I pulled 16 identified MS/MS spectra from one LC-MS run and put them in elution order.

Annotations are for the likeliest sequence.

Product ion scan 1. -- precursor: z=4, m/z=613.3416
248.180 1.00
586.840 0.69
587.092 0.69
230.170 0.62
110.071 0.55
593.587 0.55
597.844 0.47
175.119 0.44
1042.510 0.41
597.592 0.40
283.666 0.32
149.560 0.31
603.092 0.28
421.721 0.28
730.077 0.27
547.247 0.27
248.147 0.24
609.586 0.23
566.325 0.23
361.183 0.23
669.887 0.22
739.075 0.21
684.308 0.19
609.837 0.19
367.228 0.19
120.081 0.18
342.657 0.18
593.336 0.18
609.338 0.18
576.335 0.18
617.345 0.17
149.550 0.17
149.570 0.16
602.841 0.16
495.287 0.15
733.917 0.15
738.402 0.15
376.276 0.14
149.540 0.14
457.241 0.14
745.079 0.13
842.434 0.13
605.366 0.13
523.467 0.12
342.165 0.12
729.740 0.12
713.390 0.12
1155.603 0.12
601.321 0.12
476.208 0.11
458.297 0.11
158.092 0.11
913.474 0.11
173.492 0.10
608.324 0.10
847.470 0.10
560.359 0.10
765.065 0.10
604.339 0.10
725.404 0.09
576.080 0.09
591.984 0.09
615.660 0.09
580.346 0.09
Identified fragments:
imm. H	110.07
imm. F	120.08
tag ion	230.17
y(1)	376.28
y(6)++	605.37
y(7)++	669.89
y(8)-NH3++	725.40
y(8)++	733.92
b(6)	847.47
Best match: (+229.16)-QSTSTLHQEEAFEK(+229.16)K(+229.16)
Match probability: 90%
Chemical formula: C99[13C]12H179N24[15N]3O34 | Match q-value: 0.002 | Measured neutral mass: 2449.337 Da

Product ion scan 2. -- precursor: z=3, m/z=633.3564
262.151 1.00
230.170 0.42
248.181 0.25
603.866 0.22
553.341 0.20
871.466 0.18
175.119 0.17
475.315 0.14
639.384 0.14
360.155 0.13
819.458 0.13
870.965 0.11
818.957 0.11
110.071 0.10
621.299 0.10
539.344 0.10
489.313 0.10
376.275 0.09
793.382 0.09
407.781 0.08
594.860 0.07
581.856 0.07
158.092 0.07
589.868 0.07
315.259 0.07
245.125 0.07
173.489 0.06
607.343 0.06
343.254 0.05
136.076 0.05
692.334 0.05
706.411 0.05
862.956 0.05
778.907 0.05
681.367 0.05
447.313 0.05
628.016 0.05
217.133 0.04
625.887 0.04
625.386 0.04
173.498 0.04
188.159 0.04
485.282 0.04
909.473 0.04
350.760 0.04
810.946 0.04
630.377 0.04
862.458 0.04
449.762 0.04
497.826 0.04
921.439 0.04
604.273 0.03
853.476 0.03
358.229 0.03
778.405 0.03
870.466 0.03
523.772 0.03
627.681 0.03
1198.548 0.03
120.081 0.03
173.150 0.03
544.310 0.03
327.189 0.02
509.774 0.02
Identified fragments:
imm. F	120.08
imm. Y	136.08
y(1)-NH3	158.09
y(1)	175.12
tag ion	230.17
y(2)-NH3	245.13
y(2)	262.15
a(1)	315.26
b(1)	343.25
b(2)++	350.76
y(3)-NH3	360.16
b(3)++	407.78
b(4)++	489.31
b(5)++	553.34
b(6)-H2O++	594.86
b(6)++	603.87
y(5)-NH3	604.27
y(5)	621.30
p-NH3+++	627.68
p-NH3+++ isotope	628.02
b(7)-H2O++	630.38
b(7)++	639.38
y(6)	692.33
y(11)++	778.41
y(11)++ isotope	778.91
y(7)	793.38
b(10)++	818.96
b(10)++ isotope	819.46
b(11)-H2O++	853.48
y(8)	921.44
y(10)	1198.55
Best match: (+229.16)-IK(+229.16)NYQTAPFDSR
Match probability: 99%
Chemical formula: C80[13C]8H138N20[15N]2O24 | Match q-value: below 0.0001 | Organism: Sus scrofa | Measured neutral mass: 1897.047 Da

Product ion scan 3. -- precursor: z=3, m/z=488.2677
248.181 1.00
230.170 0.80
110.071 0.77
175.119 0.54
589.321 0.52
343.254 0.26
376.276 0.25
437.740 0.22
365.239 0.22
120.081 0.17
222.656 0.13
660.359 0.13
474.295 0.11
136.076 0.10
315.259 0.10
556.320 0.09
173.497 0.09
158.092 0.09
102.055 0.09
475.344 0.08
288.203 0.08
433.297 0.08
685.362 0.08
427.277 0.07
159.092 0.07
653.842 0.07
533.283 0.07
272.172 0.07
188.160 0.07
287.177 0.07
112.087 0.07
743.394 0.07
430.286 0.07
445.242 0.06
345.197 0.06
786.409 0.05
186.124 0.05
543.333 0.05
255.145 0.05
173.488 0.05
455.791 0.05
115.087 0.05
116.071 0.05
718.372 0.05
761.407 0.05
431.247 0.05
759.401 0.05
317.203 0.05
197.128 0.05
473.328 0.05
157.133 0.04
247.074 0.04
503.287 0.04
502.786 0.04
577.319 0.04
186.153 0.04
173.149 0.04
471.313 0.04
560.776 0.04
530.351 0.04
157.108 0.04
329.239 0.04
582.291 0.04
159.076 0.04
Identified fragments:
imm. E	102.06
imm. R-NH3	112.09
y(1)-H2O	157.11
y(1)-NH3	158.09
y(1)	175.12
y(3)++	222.66
tag ion	230.17
y(4)++	287.18
a(1)	315.26
b(1)	343.25
y(3)-NH3	427.28
y(7)++	437.74
b(2)	474.30
y(4)-NH3	556.32
y(9)++	560.78
b(3)	589.32
b(4)	660.36
y(5)-NH3	685.36
b(5)-H2O	743.39
b(5)	761.41
y(6)-NH3	786.41
Best match: (+229.16)-LMDATEELRR
Match probability: 99%
Chemical formula: C58[13C]4H108N17[15N]O20S | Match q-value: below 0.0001 | Measured neutral mass: 1461.781 Da

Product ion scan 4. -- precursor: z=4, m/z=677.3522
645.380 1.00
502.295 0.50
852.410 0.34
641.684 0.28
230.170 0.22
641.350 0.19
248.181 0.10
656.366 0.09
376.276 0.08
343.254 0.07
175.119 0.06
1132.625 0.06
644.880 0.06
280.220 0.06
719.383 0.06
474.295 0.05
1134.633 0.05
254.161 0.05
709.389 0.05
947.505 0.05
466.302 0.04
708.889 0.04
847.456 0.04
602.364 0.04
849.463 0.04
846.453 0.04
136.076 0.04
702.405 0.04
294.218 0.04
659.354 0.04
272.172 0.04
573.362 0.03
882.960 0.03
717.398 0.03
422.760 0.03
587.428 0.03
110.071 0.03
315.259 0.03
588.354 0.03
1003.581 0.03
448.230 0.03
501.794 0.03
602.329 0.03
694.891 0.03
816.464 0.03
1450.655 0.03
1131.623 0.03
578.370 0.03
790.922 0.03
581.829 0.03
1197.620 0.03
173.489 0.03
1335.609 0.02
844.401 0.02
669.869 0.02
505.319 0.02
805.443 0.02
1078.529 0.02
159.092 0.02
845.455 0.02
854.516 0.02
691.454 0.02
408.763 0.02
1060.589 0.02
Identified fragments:
imm. Y	136.08
imm. W	159.09
y(1)	175.12
tag ion	230.17
b(1)++	294.22
y(3)	448.23
b(5)++	502.30
b(1)	587.43
y(7)-NH3	844.40
y(14)++	852.41
b(5)	1003.58
y(12)	1450.66
Best match: (+229.16)-K(+229.16)EATDPRPYEAENAVESWR
Match probability: 90%
Chemical formula: C113[13C]8H186N30[15N]2O38 | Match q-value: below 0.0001 | Measured neutral mass: 2705.380 Da

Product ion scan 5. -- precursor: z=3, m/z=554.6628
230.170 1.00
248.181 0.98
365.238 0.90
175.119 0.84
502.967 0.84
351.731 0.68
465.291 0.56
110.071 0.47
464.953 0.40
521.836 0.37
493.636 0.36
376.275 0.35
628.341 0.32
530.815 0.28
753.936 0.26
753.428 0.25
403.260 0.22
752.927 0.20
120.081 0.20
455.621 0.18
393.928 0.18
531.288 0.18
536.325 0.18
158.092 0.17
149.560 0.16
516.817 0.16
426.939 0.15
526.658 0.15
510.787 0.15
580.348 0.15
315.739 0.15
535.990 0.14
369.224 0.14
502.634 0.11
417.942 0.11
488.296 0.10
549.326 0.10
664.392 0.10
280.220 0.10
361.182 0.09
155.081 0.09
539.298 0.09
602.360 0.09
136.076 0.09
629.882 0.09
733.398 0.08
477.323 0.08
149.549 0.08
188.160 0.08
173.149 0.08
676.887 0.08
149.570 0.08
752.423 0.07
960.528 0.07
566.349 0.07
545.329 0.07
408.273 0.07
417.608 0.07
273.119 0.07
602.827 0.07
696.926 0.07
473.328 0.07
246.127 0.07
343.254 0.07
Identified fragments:
y(1)-NH3	158.09
y(1)	175.12
tag ion	230.17
b(2)++	351.73
b(3)++	408.27
b(4)++	465.29
b(5)++	530.82
b(6)++	580.35
y(6)	602.36
b(7)++	629.88
b(8)-H2O++	664.39
y(7)	733.40
y(9)	960.53
Best match: (+229.16)-K(+229.16)DLNMVVSAAR
Match probability: 99%
Chemical formula: C66[13C]8H130N18[15N]2O20S | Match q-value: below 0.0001 | Measured neutral mass: 1660.967 Da

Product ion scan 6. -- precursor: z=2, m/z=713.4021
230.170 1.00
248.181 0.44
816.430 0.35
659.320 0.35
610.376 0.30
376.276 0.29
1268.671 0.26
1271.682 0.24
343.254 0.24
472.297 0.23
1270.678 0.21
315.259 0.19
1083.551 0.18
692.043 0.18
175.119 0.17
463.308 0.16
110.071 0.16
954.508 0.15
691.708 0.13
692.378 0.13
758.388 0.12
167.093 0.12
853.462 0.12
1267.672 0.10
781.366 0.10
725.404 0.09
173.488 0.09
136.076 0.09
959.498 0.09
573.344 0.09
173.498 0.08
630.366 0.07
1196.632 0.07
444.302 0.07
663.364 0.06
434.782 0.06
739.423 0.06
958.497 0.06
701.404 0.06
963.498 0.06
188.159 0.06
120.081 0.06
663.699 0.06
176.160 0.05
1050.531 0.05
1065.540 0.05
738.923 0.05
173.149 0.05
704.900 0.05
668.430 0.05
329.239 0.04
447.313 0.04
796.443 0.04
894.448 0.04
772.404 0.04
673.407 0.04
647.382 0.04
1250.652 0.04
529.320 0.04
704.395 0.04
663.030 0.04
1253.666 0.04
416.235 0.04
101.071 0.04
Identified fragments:
imm. F	120.08
tag ion	230.17
a(1)	315.26
b(1)	343.25
y(1)	376.28
a(2)	444.30
y(2)	463.31
b(2)	472.30
b(3)	573.34
y(3)	610.38
b(4)	630.37
a(5)	673.41
b(5)	701.40
p-H2O++	704.40
p-H2O++ isotope	704.90
y(4)	725.40
y(5)	796.44
b(6)	816.43
y(6)	853.46
y(7)	954.51
b(7)	963.50
b(8)	1050.53
y(8)-H2O	1065.54
y(8)	1083.55
Best match: (+229.16)-IETGADFSK(+229.16)
Match probability: 99%
Chemical formula: C58[13C]8H106N12[15N]2O20 | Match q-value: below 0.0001 | Measured neutral mass: 1424.790 Da

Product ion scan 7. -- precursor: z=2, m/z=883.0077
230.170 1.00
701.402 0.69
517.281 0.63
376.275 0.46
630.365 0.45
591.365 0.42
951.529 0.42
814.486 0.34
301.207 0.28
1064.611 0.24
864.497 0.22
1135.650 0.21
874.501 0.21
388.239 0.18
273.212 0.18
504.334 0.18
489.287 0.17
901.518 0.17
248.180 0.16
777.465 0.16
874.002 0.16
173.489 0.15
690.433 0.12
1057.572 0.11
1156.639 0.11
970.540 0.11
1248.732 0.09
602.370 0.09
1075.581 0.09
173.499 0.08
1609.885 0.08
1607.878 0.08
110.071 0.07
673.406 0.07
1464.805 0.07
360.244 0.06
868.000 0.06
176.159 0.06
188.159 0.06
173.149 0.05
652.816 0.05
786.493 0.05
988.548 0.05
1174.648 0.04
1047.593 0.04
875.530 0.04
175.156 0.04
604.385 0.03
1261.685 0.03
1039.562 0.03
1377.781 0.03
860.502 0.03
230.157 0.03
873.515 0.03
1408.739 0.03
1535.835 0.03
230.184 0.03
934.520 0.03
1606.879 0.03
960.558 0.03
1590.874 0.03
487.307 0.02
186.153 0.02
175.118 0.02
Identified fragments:
tag ion	230.17
a(1)	273.21
b(1)	301.21
a(2)	360.24
y(1)	376.28
b(2)	388.24
y(2)-NH3	487.31
a(3)	489.29
y(2)	504.33
b(3)	517.28
y(3)	591.37
a(4)	602.37
b(4)	630.37
y(4)-NH3	673.41
y(4)	690.43
b(5)	701.40
y(5)	777.47
a(6)	786.49
b(6)	814.49
y(6)	864.50
p-H2O++	874.00
p-NH3++	874.50
b(7)	901.52
y(7)	951.53
a(8)	960.56
b(8)-H2O	970.54
b(8)	988.55
y(8)-NH3	1047.59
b(9)-H2O	1057.57
y(8)	1064.61
b(9)	1075.58
y(9)	1135.65
b(10)-H2O	1156.64
b(10)	1174.65
y(10)	1248.73
b(11)	1261.69
y(11)	1377.78
y(12)	1464.81
Best match: (+229.16)-ASELALSSSVSQK(+229.16)
Match probability: 99%
Chemical formula: C70[13C]8H135N17[15N]2O26 | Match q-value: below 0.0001 | Measured neutral mass: 1764.001 Da

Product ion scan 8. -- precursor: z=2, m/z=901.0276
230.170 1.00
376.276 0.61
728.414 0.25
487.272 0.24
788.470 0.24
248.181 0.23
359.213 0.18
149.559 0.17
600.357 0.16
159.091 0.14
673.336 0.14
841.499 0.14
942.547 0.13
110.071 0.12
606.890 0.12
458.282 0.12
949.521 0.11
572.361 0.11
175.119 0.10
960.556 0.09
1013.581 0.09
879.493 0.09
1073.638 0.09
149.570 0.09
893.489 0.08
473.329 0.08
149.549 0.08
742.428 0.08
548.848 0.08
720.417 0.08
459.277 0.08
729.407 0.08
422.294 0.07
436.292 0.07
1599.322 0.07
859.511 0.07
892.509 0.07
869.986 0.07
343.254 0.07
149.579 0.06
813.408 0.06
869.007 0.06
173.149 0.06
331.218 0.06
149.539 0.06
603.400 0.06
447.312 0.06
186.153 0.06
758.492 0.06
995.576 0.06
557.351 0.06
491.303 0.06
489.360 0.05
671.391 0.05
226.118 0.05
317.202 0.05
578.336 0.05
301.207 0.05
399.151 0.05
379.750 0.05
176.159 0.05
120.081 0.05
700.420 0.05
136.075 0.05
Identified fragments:
tag ion	230.17
a(1)	331.22
b(1)	359.21
y(1)	376.28
a(2)	459.28
b(2)	487.27
y(2)	491.30
a(3)	572.36
y(3)	578.34
b(3)	600.36
a(4)	700.42
b(4)	728.41
y(5)	788.47
b(5)	841.50
y(6)	859.51
p-NH3++	892.51
b(6)	942.55
y(7)	960.56
b(7)-H2O	995.58
b(7)	1013.58
y(8)	1073.64
Best match: (+229.16)-EQIQLTAPLSDK(+229.16)
Match probability: 99%
Chemical formula: C74[13C]8H139N17[15N]2O25 | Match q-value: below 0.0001 | Measured neutral mass: 1800.041 Da

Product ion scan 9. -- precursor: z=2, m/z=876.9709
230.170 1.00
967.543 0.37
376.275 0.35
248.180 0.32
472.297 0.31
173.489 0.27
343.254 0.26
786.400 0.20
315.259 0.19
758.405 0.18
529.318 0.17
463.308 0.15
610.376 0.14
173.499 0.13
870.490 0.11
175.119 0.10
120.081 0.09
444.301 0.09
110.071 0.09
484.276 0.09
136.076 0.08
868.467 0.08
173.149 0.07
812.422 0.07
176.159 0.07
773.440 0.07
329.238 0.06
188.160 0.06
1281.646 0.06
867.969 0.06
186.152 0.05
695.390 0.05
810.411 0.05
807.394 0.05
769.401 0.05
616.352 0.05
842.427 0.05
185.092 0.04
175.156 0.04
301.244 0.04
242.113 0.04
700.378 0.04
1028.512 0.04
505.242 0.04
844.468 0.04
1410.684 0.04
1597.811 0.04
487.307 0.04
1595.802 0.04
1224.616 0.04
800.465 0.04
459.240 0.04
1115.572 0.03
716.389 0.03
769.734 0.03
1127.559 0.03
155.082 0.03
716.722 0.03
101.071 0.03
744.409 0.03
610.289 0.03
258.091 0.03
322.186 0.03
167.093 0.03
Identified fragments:
imm. F	120.08
imm. Y	136.08
int. GP	155.08
tag ion	230.17
int. PC(+57.02)	258.09
a(1)	315.26
b(1)	343.25
y(1)	376.28
a(2)	444.30
y(2)	463.31
b(2)	472.30
y(6)++	484.28
int. PPYF	505.24
b(3)	529.32
y(3)	610.38
a(5)	758.41
y(4)	773.44
b(5)	786.40
p-H2O++	867.97
p-NH3++	868.47
y(5)	870.49
y(6)	967.54
y(8)	1224.62
y(9)	1281.65
y(10)	1410.68
Best match: (+229.16)-LEGPC(+57.02)PPYFSK(+229.16)
Match probability: 99%
Chemical formula: C76[13C]8H127N15[15N]2O21S | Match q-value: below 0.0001 | Measured neutral mass: 1751.927 Da

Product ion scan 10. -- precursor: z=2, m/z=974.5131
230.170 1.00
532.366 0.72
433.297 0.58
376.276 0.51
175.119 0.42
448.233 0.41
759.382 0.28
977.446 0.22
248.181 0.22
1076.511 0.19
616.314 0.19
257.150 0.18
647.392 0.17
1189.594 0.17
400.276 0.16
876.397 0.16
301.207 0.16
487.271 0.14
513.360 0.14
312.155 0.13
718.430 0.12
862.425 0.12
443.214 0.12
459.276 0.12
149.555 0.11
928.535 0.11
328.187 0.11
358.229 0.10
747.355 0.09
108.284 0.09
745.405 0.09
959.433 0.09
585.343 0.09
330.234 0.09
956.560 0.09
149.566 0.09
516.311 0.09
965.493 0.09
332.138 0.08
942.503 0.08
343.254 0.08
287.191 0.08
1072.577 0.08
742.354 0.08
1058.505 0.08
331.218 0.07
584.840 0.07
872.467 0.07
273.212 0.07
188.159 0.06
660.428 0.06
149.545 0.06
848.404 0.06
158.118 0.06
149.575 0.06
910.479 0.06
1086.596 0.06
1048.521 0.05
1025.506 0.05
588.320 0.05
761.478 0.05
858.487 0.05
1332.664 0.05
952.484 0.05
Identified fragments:
y(1)	175.12
tag ion	230.17
b(1)	331.22
b(2)	459.28
b(5)	745.41
b(6)	858.49
y(8)	862.43
y(9)-H2O	959.43
y(9)	977.45
b(8)	1086.60
Best match: (+229.16)-TQASQLLDSTEAALDR
Match probability: 90%
Chemical formula: C78[13C]4H139N22[15N]O31 | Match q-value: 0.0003 | Measured neutral mass: 1947.012 Da

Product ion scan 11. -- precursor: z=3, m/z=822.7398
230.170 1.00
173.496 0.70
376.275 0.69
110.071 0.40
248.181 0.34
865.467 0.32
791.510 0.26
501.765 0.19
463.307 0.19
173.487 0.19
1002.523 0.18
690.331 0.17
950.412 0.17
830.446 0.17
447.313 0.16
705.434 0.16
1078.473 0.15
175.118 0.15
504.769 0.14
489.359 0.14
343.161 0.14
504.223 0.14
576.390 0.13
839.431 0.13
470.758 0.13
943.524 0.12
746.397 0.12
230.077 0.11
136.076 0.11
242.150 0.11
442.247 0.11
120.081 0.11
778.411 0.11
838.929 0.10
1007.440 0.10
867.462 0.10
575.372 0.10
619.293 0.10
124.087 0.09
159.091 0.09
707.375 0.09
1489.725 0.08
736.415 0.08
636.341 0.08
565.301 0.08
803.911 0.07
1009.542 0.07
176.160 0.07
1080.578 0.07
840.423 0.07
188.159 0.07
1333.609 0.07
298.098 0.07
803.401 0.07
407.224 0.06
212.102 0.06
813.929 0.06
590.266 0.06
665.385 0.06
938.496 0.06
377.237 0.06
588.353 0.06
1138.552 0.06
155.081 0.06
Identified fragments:
imm. H	110.07
tag ion	230.17
y(1)	376.28
y(2)	463.31
y(6)++	501.77
y(3)	576.39
b(3)	619.29
b(4)	690.33
y(4)	705.43
y(5)	865.47
b(6)	950.41
y(6)	1002.52
b(7)	1007.44
b(8)	1078.47
Best match: (+229.16)-MEEAMEGATATLHC(+57.02)ELSK(+229.16)
Match probability: 99%
Chemical formula: C97[13C]8H174N24[15N]2O35S3 | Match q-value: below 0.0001 | Measured neutral mass: 2465.198 Da
Likely interfering peptide: (+229.16)-FGMAAAMAGTMK(+229.16) (2+, m/z 822.94): b(3) 565.30, b(4) 636.34, y(4) 665.39, b(5) 707.38, b(6) 778.41, y(6) 867.46, y(7) 938.50, y(8) 1009.54, y(9) 1080.58, b(10) 1138.55

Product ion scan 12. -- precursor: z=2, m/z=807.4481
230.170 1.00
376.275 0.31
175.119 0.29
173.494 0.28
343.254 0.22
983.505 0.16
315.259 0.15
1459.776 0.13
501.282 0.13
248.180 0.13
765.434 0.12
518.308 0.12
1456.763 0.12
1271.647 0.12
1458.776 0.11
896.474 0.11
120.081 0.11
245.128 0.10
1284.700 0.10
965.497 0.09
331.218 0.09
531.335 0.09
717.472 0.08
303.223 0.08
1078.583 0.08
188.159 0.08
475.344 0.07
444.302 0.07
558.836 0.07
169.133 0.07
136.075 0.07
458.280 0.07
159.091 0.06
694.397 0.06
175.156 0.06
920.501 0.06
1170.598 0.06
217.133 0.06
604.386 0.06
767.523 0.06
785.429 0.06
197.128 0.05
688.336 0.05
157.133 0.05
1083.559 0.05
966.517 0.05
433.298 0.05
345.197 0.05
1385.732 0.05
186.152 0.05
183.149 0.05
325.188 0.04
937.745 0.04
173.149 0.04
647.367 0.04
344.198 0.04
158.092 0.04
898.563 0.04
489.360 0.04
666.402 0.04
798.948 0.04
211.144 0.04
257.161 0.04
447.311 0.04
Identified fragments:
imm. F	120.08
imm. Y	136.08
y(1)-NH3	158.09
y(1)	175.12
tag ion	230.17
y(2)-NH3	257.16
a(1)	315.26
b(1)	343.25
int. PFV	344.20
b(2)	444.30
y(4)-NH3	501.28
y(4)	518.31
b(3)	531.34
a(4)	666.40
b(4)	694.40
b(5)	765.43
b(6)	896.47
y(8)	920.50
b(7)-H2O	965.50
b(7)	983.51
b(8)-H2O	1078.58
y(9)	1083.56
y(10)	1170.60
y(11)	1271.65
Best match: (+229.16)-LTSYAMSIPFVR
Match probability: 99%
Chemical formula: C72[13C]4H121N16[15N]O19S | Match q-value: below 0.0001 | Measured neutral mass: 1612.882 Da

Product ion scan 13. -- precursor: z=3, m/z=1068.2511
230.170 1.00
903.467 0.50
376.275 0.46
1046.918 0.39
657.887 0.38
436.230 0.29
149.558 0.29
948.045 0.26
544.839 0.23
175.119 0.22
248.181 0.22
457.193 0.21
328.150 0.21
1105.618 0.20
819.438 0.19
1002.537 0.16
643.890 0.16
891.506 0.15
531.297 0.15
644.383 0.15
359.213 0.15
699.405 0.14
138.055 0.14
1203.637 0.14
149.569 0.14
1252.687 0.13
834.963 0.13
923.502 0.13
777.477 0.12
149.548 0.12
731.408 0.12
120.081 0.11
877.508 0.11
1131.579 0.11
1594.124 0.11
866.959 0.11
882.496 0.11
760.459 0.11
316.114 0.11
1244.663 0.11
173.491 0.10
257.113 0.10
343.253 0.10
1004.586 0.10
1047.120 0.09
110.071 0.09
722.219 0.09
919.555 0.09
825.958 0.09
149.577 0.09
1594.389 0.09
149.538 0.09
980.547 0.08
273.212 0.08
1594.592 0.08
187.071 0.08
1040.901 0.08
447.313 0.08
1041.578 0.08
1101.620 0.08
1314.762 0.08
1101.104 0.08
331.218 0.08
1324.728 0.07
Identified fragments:
imm. F	120.08
y(1)	175.12
tag ion	230.17
a(1)	331.22
b(1)	359.21
y(3)	436.23
b(3)	531.30
b(6)++	544.84
b(4)	644.38
b(8)++	657.89
b(5)	731.41
b(12)++	866.96
y(8)	903.47
b(13)++	923.50
y(9)	1002.54
p-CH4SO+++	1046.92
b(16)++	1101.10
y(10)	1131.58
y(11)	1244.66
b(8)	1314.76
Best match: (+229.16)-ETAISK(+229.16)PEM(+15.99)PSSLLLEVPALADFNR
Match probability: 99%
Chemical formula: C137[13C]8H238N32[15N]2O44S | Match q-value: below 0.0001 | Measured neutral mass: 3201.731 Da

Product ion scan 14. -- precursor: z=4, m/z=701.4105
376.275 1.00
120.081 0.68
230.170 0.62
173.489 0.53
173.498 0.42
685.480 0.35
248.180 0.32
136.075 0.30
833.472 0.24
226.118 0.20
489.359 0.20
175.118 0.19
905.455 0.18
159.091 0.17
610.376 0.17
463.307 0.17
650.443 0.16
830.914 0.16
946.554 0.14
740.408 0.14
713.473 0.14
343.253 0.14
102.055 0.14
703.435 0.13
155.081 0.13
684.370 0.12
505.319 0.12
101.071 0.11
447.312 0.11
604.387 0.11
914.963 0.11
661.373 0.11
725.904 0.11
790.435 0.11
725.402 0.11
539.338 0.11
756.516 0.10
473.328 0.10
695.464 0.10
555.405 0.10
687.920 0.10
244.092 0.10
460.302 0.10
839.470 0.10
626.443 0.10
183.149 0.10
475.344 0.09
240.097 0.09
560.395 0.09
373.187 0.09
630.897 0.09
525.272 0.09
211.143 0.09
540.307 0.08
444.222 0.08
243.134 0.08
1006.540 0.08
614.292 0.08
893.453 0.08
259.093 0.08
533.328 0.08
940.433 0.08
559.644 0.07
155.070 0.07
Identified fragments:
imm. E	102.06
imm. W	159.09
tag ion	230.17
y(1)	376.28
y(4)++	460.30
y(2)	505.32
b(3)	555.41
b(4)	626.44
y(7)++	630.90
a(5)	685.48
y(8)++	687.92
b(5)-H2O	695.46
b(5)	713.47
Best match: (+229.16)-VLLASVEEATWNLLDK(+229.16)GEK(+229.16)
Match probability: 90%
Chemical formula: C119[13C]12H215N26[15N]3O37 | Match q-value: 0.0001 | Measured neutral mass: 2801.613 Da

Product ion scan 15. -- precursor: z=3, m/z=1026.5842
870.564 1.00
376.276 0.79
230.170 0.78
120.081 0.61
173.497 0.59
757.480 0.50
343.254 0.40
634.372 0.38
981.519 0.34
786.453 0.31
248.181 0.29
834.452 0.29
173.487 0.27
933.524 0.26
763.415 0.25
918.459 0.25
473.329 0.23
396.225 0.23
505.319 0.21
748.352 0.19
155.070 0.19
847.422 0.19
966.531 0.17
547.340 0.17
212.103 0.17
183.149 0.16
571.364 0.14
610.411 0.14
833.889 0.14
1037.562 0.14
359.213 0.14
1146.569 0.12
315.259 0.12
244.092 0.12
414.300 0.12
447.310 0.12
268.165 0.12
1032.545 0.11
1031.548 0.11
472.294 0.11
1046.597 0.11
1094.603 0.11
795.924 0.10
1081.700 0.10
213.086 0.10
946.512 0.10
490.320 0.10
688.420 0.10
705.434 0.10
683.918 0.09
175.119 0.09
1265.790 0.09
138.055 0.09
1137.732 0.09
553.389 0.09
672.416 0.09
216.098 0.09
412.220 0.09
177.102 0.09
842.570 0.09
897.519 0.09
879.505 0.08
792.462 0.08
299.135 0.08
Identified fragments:
imm. F	120.08
int. SQ	216.10
tag ion	230.17
int. PIG	268.17
a(1)	315.26
b(1)	343.25
y(1)	376.28
int. PLGQ	396.23
y(2)	490.32
y(3)	547.34
b(3)	553.39
b(4)	610.41
y(4)	634.37
b(5)	757.48
y(5)	763.42
y(6)	834.45
a(6)	842.57
b(6)	870.56
y(7)	981.52
y(8)	1094.60
b(9)	1137.73
b(10)	1265.79
Best match: (+229.16)-IPIGFIPLGQTSTLSQTLFAESGNK(+229.16)
Match probability: 99%
Chemical formula: C135[13C]8H231N31[15N]2O41 | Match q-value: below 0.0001 | Measured neutral mass: 3076.731 Da

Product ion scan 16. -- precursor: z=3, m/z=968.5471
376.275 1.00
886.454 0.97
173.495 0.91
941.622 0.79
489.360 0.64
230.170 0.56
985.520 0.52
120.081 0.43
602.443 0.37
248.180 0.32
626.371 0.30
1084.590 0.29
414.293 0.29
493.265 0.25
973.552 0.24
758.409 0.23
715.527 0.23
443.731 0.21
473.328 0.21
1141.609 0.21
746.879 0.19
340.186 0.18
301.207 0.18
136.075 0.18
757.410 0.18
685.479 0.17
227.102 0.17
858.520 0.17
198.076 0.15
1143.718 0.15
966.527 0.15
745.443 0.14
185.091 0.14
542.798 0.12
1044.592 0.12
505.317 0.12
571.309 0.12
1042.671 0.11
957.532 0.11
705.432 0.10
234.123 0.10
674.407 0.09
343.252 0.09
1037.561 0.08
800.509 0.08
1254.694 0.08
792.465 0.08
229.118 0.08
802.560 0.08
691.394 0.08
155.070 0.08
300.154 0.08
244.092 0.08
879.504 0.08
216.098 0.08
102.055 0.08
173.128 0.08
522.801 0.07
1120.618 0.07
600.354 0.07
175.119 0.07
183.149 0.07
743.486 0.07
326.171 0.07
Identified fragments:
imm. E	102.06
imm. F	120.08
int. PE	227.10
int. EV	229.12
tag ion	230.17
int. TTP	300.15
b(1)	301.21
int. LPD	326.17
int. PEL	340.19
y(1)	376.28
b(2)	414.29
y(2)	489.36
y(3)	602.44
b(4)	626.37
y(4)	715.53
b(5)	757.41
b(6)	886.45
y(6)	941.62
a(7)	957.53
b(7)	985.52
y(7)	1042.67
b(8)	1084.59
b(9)	1141.61
y(8)	1143.72
b(10)	1254.69
Best match: (+229.16)-ALPDMEVVGLNFSSATTPELLLK(+229.16)
Match probability: 99%
Chemical formula: C126[13C]8H221N27[15N]2O39S | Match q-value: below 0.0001 | Measured neutral mass: 2902.619 Da

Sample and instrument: The sample was sourced from Sus scrofa domesticus. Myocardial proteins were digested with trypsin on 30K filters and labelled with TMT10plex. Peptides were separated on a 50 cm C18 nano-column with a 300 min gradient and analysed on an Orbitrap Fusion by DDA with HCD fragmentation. Sample conditions: strain: Large White; material: myocardial tissue. Digestion of the proteins employed trypsin. MS/MS on Orbitrap Fusion, fragmentation by HCD.